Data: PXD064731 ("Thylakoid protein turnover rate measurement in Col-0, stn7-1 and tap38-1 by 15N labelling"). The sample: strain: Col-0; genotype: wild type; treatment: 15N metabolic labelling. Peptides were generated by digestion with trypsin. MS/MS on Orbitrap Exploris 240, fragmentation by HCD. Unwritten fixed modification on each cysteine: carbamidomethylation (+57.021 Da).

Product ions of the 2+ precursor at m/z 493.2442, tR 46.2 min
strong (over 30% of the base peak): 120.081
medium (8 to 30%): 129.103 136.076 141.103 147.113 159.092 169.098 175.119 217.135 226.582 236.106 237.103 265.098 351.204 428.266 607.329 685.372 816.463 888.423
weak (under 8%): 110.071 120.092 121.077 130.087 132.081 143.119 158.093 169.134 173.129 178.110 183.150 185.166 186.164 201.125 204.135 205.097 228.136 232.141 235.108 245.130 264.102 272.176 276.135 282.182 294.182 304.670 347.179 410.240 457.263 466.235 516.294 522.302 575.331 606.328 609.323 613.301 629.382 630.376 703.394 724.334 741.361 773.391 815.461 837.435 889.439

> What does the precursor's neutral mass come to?
984.474 Da. Working: subtract the proton mass 1.00728 from the m/z, then multiply by 2.

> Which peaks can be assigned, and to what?
  120.081 imm(F)
  217.135 a2
  129.103 y1-H2O
  147.113 y1
  351.204 y3
  888.423 y7
  130.087 y1-NH3
  724.334 y6-NH3
  245.130 b2
  204.135 y2
  613.301 y5
  741.361 y6
  466.235 y4

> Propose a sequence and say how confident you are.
{"PFQFDFGK": "99%"}

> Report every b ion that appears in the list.
b2.

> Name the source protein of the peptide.
Protein PLASTID TRANSCRIPTIONALLY ACTIVE 16, chloroplastic (PTAC16, Q9STF2), residues 56 to 63; it is shared, with other genes numbering 1.